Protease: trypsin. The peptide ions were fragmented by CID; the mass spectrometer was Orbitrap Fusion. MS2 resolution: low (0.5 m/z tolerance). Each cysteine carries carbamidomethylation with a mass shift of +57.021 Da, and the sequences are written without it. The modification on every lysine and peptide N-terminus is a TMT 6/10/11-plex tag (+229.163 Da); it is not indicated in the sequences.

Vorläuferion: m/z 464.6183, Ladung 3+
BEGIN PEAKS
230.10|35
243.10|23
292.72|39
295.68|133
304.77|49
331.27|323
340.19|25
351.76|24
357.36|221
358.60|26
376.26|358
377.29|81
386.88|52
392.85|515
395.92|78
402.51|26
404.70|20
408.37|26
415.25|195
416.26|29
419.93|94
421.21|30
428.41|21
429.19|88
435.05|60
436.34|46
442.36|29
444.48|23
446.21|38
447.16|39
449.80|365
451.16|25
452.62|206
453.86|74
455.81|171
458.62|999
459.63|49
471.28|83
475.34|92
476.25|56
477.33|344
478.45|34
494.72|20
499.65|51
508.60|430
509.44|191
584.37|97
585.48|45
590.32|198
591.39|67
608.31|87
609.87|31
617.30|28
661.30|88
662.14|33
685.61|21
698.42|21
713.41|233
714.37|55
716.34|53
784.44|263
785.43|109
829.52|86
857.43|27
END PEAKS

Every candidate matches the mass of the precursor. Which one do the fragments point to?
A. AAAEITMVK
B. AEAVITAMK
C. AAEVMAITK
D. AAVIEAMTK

D, namely AAVIEAMTK.

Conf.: very strong
What each peak is:
292.72 → b_4(2+)
331.27 → y_4-18(2+)
340.19 → y_4(2+)
357.36 → b_5(2+)
376.26 → y_1
377.29 → y_1 M+1
392.85 → b_6(2+)
471.28 → b_3
477.33 → y_2
478.45 → y_2 M+1
508.60 → b_8(2+)
584.37 → b_4
585.48 → b_4 M+1
590.32 → y_3-18
608.31 → y_3
713.41 → b_5
714.37 → b_5 M+1
784.44 → b_6
785.43 → b_6 M+1